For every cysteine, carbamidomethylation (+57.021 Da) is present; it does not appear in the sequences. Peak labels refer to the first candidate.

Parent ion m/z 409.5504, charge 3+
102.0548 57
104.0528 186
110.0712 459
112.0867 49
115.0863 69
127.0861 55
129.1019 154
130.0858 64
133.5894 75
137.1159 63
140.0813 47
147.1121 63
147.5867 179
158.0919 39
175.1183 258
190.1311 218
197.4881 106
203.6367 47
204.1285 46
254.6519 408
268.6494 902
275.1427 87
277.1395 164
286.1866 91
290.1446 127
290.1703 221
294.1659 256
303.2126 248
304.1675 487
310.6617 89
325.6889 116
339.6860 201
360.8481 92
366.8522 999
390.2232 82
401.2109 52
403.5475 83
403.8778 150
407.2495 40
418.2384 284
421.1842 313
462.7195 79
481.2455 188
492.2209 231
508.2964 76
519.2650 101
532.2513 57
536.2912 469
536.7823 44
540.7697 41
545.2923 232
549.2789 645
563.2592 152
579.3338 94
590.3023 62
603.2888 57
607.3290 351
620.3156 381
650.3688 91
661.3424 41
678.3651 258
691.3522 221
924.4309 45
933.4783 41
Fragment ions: 268.65 [b4²⁺], 549.28 [y4], 304.17 [b5²⁺], 536.29 [b4], 110.07 [imm H], 620.32 [y5], 607.33 [b5], 418.24 [y3], 678.37 [b6], 294.17 [b2], 303.21 [y2], 545.29 [y9²⁺], 691.35 [y6], 339.69 [b6²⁺], 104.05 [imm M], 147.59 [b2²⁺], 277.14 [b2-NH3], 129.10 [y1-H2O], 403.88 [prec-NH3³⁺], 519.27 [b4-NH3], 579.33 [a5], 650.37 [a6], 286.19 [y2-NH3], 310.66 [y5²⁺], 275.14 [y4²⁺], 403.55 [prec-H2O³⁺], 390.22 [b3-NH3], 462.72 [b8²⁺], 508.30 [a4], 130.09 [y1-NH3], 147.11 [y1], 590.30 [b5-NH3], 603.29 [y5-NH3], 532.25 [y4-NH3], 102.05 [imm E], 401.21 [y3-NH3], 112.09 [imm R-NH3], 204.13 [b3²⁺], 924.43 [b8], 536.78 [y9-NH3²⁺], 933.48 [y8], 661.34 [b6-NH3], 540.77 [b9²⁺], 407.25 [b3]
Proposed sequence: HRIEAAMDRK
P(correct): 0.99
Mods: none; Monoisotopic mass: 1225.6350 Da; Error: -4.6 ppm; Source protein: Afadin (AFDN, P55196); Position in protein: 1290-1299; Measured neutral mass: 1225.629 Da

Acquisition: Species sampled: Homo sapiens. Sample conditions: strain: HEK293; material: cells; extract: total proteome; method: SILAC labelling; fraction: 11. Peptides were generated by digestion with trypsin. Fragmented by HCD.